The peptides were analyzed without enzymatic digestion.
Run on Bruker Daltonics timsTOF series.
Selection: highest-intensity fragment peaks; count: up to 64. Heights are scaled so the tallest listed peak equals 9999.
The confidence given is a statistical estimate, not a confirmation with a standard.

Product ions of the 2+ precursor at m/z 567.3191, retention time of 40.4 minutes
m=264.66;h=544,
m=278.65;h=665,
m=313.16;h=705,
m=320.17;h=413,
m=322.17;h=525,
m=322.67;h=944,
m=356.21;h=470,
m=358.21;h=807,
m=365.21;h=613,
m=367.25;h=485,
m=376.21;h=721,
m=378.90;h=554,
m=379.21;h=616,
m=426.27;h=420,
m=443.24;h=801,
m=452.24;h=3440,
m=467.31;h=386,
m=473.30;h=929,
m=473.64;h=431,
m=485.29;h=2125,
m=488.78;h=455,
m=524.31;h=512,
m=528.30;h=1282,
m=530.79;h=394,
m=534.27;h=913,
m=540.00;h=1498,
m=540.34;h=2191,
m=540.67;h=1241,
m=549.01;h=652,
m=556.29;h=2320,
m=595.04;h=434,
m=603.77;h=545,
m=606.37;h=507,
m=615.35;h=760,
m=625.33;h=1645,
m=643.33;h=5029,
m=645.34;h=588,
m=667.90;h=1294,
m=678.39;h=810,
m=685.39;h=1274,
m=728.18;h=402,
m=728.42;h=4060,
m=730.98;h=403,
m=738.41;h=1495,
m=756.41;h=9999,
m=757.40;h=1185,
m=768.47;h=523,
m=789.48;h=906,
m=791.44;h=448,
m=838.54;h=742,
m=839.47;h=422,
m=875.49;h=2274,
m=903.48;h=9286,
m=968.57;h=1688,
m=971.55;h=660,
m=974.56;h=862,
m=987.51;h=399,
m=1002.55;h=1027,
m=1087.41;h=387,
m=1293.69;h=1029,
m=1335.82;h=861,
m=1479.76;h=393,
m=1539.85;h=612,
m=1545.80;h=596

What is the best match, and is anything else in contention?
YRVHSIFVL
Chance of being right: 99%
Alternative assignments: -

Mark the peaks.
756.41	b6
903.48	b7
643.33	b5
728.42	a6
452.24	b7++
556.29	b4
875.49	a7
625.33	b5-H2O
738.41	b6-H2O
528.30	a4
1002.55	b8
473.30	y4-H2O
974.56	a8
358.21	y6++
443.24	b7-H2O++
313.16	b5-H2O++
278.65	b4++
322.17	b5++
320.17	b2

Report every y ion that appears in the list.
y6.

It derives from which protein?
Dol-P-Man:Man(5)GlcNAc(2)-PP-Dol alpha-1,3-mannosyltransferase (ALG3, Q92685), residues 162 to 170.

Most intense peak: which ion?
It is b6 at m/z 756.41: the first 6 residues (YRVHSI), charge 1+.